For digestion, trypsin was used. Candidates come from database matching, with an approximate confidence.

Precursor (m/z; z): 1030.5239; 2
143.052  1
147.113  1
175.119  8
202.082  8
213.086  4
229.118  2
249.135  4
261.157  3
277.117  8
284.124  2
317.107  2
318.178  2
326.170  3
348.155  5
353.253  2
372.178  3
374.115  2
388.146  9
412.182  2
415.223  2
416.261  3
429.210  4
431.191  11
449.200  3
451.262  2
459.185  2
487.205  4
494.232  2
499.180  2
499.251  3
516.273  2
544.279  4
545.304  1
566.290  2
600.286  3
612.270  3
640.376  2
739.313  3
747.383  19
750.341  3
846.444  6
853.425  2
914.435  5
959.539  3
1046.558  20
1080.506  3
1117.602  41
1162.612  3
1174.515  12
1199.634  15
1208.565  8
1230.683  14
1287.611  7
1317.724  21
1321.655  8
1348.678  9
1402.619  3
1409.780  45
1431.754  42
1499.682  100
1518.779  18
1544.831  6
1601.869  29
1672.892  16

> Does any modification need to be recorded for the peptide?
No, nothing to report.

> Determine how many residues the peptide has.
The peptide has 20 residues.

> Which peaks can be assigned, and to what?
175.12 [y1] | 416.26 [y3] | 545.30 [y4] | 747.38 [y6] | 846.44 [y7] | 959.54 [y8] | 1046.56 [y9] | 1117.60 [y10] | 1230.68 [y11] | 1317.72 [y12] | 1431.75 [y13] | 1544.83 [y14] | 1601.87 [y15] | 1672.89 [y16] | 202.08 [b2] | 317.11 [b3] | 388.15 [b4] | 459.19 [b5] | 499.18 [b6-NH3] | 612.27 [b7-NH3] | 431.19 [a5]

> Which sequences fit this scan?
NSDAAGLNSIASLVAMELQR
Confidence in the match: near certain
Probable co-eluting peptide: FEATLPDIMESFNDLYR, charge 2, m/z 1030.99; its peaks: 277.12 [b2] | 348.16 [b3] | 449.20 [b4] | 451.26 [y3] | 566.29 [y4] | 914.44 [y7] | 1174.52 [y9] | 1402.62 [y11] | 1499.68 [y12]